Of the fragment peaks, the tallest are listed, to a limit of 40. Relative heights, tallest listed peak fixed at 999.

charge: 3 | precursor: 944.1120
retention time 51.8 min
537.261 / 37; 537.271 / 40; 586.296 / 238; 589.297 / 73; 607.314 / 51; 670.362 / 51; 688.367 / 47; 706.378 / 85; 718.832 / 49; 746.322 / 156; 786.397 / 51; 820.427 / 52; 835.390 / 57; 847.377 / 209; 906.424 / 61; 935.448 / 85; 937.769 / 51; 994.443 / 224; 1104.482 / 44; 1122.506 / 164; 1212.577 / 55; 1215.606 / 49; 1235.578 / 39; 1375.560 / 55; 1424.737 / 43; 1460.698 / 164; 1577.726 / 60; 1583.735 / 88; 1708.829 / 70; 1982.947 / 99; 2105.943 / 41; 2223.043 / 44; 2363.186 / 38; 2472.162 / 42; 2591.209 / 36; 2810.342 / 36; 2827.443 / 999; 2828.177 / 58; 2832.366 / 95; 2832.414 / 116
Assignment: STIGTFVNDPTNFGSGLQFTC[Carbamidomethyl]PGNGNK, probability 50%; or STIGTFVNDPTNFGSGIQFTC[Carbamidomethyl]PGNGNK, probability 50%
Leucine and isoleucine cannot be told apart here.
Observed mass: 2829.314 Da
Matched peaks (best match):
y(6): 586.296
b(6)-H2O: 589.297
b(6): 607.314
b(7)-H2O: 688.367
b(7): 706.378
y(14)(2+): 718.832
y(7): 746.322
b(8): 820.427
y(8): 847.377
b(9): 935.448
y(9): 994.443
y(10)-H2O: 1104.482
y(10): 1122.506
y(11): 1235.578
b(16)-H2O: 1577.726
y(15): 1583.735
b(17): 1708.829
y(23): 2472.162

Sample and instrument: Taxonomy: Chryseobacterium nematophagum. Conditions of this sample: material: culture supernatant (secreted proteins); time: overnight culture; extract: TCA precipitation. The proteins were cleaved with trypsin. Data acquired on timsTOF HT.